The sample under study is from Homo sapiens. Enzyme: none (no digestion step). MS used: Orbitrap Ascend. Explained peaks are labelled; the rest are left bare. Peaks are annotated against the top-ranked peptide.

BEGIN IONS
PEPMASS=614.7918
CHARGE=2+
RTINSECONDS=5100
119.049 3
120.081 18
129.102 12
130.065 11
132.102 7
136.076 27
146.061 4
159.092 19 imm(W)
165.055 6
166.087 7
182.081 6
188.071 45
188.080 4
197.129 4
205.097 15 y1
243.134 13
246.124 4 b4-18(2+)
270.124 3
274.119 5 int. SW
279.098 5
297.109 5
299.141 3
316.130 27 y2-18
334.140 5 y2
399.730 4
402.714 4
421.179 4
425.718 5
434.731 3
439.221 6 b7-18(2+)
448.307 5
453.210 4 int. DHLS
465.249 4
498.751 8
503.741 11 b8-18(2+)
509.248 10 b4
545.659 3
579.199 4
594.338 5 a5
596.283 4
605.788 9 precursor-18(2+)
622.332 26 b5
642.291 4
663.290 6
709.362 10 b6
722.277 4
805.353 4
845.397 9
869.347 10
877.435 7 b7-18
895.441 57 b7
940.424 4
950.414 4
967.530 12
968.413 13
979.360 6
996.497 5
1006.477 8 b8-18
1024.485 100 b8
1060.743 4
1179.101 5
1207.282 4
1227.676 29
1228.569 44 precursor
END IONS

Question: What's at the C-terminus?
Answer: Tryptophan [W].

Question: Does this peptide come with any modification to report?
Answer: No modifications to list.

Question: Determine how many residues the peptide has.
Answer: The peptide has 9 residues.

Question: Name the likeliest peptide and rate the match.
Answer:
  KQDHLSWEW, 99%

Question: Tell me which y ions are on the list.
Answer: y1 and y2.

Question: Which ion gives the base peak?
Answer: m/z 1024.485 is b8: the first 8 residues (KQDHLSWE), charge 1+.

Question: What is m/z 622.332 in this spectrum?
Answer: That's b5 at m/z 622.332, in other words the first 5 residues (KQDHL), charge 1+.